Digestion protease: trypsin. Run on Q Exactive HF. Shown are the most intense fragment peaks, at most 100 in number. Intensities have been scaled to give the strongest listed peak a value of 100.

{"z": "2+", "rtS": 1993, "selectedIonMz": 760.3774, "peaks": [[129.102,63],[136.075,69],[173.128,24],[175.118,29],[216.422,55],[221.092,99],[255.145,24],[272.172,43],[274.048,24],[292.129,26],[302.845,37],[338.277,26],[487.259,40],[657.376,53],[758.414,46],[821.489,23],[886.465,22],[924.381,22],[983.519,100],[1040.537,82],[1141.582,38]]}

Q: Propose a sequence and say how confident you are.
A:
- YGASTGPQTGINTPR [almost certain, 99%]

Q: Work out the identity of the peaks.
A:
mz,ion
175.118,y1
272.172,y2
487.259,y4
657.376,y6
758.414,y7
886.465,y8
983.519,y9
1040.537,y10
1141.582,y11
221.092,b2
292.129,b3
255.145,y2-NH3
136.075,immonium Y